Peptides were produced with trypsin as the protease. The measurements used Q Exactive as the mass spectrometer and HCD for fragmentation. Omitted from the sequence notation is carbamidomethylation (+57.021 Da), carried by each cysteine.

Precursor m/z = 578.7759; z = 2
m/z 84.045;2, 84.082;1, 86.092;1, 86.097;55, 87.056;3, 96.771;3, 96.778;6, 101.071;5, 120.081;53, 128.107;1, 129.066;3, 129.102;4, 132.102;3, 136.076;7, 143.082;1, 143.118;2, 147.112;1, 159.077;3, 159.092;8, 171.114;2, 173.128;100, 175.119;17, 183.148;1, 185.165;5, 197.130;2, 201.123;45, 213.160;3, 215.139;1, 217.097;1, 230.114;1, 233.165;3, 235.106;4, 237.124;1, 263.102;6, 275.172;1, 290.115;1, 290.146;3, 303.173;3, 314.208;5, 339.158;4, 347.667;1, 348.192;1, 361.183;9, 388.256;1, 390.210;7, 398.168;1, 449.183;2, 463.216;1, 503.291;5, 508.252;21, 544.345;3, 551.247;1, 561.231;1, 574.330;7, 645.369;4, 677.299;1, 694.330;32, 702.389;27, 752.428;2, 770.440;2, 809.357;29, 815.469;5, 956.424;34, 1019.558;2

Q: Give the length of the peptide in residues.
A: It contains 9 residues.

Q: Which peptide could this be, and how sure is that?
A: {"SLFDWFADR": "almost certain"}

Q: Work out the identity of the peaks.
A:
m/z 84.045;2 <unknown>, 84.082;1 <unknown>, 86.092;1 <unknown>, 86.097;55 <imm(L/I)>, 87.056;3 <unknown>, 96.771;3 <unknown>, 96.778;6 <unknown>, 101.071;5 <unknown>, 120.081;53 <imm(F)>, 128.107;1 <unknown>, 129.066;3 <unknown>, 129.102;4 <unknown>, 132.102;3 <unknown>, 136.076;7 <unknown>, 143.082;1 <unknown>, 143.118;2 <unknown>, 147.112;1 <unknown>, 159.077;3 <unknown>, 159.092;8 <imm(W)>, 171.114;2 <unknown>, 173.128;100 <a2>, 175.119;17 <y1>, 183.148;1 <unknown>, 185.165;5 <unknown>, 197.130;2 <unknown>, 201.123;45 <b2>, 213.160;3 <unknown>, 215.139;1 <unknown>, 217.097;1 <unknown>, 230.114;1 <unknown>, 233.165;3 <unknown>, 235.106;4 <internal-FD-CO>, 237.124;1 <unknown>, 263.102;6 <internal-FD>, 275.172;1 <unknown>, 290.115;1 <unknown>, 290.146;3 <y2>, 303.173;3 <unknown>, 314.208;5 <unknown>, 339.158;4 <y5-NH3(2+)>, 347.667;1 <y5(2+)>, 348.192;1 <b3>, 361.183;9 <y3>, 388.256;1 <unknown>, 390.210;7 <unknown>, 398.168;1 <unknown>, 449.183;2 <internal-FDW>, 463.216;1 <b4>, 503.291;5 <unknown>, 508.252;21 <y4>, 544.345;3 <unknown>, 551.247;1 <unknown>, 561.231;1 <unknown>, 574.330;7 <unknown>, 645.369;4 <unknown>, 677.299;1 <y5-NH3>, 694.330;32 <y5>, 702.389;27 <unknown>, 752.428;2 <unknown>, 770.440;2 <unknown>, 809.357;29 <y6>, 815.469;5 <unknown>, 956.424;34 <y7>, 1019.558;2 <unknown>
Probable second peptide in the scan: TVLVTGAAGFIGAALSQR/3 at m/z 578.00, with 314.21 -> b3, 390.21 -> y3, 503.29 -> y4, 574.33 -> y5, 645.37 -> y6, 702.39 -> y7, 770.44 -> b9, 815.47 -> y8, 1019.56 -> y10